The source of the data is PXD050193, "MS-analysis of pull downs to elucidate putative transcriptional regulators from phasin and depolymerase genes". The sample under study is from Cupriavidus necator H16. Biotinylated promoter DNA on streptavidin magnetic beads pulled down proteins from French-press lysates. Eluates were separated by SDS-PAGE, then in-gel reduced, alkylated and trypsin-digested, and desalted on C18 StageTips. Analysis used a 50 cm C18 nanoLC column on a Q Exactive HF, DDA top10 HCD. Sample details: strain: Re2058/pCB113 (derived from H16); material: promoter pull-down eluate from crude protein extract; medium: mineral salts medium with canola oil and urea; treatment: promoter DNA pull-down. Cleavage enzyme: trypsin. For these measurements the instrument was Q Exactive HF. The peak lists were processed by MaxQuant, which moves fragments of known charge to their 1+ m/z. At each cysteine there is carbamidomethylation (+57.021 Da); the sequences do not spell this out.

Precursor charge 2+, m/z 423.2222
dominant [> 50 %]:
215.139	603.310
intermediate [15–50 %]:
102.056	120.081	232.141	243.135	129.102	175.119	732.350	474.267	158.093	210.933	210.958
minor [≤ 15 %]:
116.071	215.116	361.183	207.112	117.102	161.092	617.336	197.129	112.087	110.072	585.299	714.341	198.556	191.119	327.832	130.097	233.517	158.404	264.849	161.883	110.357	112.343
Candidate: LEELEGR (99%)
Elemental formula: C35H60N10O14
Monoisotopic mass: 844.4290 Da
Precursor error: +0.9 ppm
Matched intensity: 64%
Bonds covered: 6 of 6
Protein: Ubiquinone biosynthesis accessory factor UbiK (ubiK, Q0KEV2)
Position in protein: 63-69
Residues whose order the peaks leave open: none
Annotated peaks: 102.056 = imm. E, 112.087 = imm. R-NH3, 158.093 = y1-NH3, 175.119 = y1, 215.116 = y2-NH3, 215.139 = a2, 232.141 = y2, 243.135 = b2, 361.183 = y3, 474.267 = y4, 585.299 = y5-H2O, 603.310 = y5, 714.341 = y6-H2O, 732.350 = y6